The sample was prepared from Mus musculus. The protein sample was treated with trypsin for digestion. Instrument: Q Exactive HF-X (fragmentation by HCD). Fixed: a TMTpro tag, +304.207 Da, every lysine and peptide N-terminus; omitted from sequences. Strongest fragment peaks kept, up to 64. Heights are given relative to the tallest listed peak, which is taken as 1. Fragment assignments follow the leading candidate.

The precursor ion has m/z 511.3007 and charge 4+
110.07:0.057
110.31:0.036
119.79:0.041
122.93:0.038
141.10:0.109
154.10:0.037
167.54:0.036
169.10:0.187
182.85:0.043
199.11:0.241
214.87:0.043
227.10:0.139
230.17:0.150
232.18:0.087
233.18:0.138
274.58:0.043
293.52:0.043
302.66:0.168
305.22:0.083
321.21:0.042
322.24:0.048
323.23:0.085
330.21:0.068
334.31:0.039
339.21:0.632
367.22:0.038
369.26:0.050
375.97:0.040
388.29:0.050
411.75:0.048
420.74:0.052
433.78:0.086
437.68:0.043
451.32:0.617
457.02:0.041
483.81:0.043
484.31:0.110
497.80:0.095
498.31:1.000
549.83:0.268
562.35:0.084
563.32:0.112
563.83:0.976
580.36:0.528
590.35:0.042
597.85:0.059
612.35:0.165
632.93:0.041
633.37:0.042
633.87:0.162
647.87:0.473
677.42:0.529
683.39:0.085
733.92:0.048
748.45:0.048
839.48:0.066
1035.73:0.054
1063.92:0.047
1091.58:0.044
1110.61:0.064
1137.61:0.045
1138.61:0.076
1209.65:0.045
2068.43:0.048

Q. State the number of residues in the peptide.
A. 10 amino acid residues.

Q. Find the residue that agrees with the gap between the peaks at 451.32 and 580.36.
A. Observed 129.04, residue mass 129.04, matched to glutamate (E).

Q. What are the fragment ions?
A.
mz,ion
141.10,internal PA-CO
169.10,internal PA
199.11,internal PE-CO
227.10,internal PE
305.22,cleaved tag
330.21,y3-H2O²⁺
339.21,y3²⁺
369.26,b1²⁺
433.78,b2²⁺
451.32,y1
498.31,b3²⁺
562.35,y2-H2O
563.83,b4²⁺
580.36,y2
612.35,b5²⁺
647.87,b6²⁺
677.42,y3
683.39,b7²⁺
748.45,y4

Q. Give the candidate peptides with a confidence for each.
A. KEEMPAAPEK, probability 99%

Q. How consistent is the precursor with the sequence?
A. m/z calculated: 511.2998. Resulting error: +1.8 ppm.

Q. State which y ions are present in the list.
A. y1, y2, y3 and y4.